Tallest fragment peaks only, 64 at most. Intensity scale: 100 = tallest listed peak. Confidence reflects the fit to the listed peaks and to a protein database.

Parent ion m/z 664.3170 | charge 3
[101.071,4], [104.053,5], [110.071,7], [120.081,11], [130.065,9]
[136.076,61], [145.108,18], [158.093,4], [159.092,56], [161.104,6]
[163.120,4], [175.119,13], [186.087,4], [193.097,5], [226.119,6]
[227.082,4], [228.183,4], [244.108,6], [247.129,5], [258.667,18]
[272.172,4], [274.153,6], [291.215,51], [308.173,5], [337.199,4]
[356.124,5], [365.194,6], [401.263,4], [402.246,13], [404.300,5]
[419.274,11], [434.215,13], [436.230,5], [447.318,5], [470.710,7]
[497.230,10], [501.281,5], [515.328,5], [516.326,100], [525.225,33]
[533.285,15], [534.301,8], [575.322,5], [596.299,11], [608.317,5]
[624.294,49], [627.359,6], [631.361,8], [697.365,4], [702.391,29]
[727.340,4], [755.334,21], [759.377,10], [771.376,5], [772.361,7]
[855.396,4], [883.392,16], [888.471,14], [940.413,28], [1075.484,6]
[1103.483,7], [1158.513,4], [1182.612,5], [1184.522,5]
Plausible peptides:
1. (+144.10)-GYC(+57.02)VMQGYWGEPQK(+144.10) (prob. 99%)
Modifications: an iTRAQ 4-plex tag on the N-terminus, carbamidomethylation on C3 and an iTRAQ 4-plex tag on K14 | Error: -1.5 ppm | Matched intensity: 75% | Cleavages seen: 11 of 13 | Organism: Mus musculus | Neutral mass: 1989.929 Da
Ion assignments:
immonium Q: 101.071
immonium M: 104.053
immonium Y: 136.076
intact tag: 145.108
internal QG-CO: 158.093
immonium W: 159.092
internal QG: 186.087
internal PQ: 226.119
internal WG: 244.108
y3++: 258.667
y1: 291.215
a2: 337.199
b2: 365.194
y2-H2O: 401.263
y2-NH3: 402.246
y2: 419.274
y6-NH3++: 436.230
a3: 497.230
y3: 516.326
b3: 525.225
a4: 596.299
b4: 624.294
y4-H2O: 627.359
y5: 702.391
a5: 727.340
b5: 755.334
a6: 855.396
b6: 883.392
y6: 888.471
b7: 940.413
a8: 1075.484
b8: 1103.483

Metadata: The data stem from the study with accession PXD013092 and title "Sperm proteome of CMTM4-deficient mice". Sample origin: Mus musculus. Conditions of this sample: material: sperm; itraq mix: Cmtm4 knockout and wild type. Protein cleavage by trypsin. Instrument of acquisition: Q Exactive.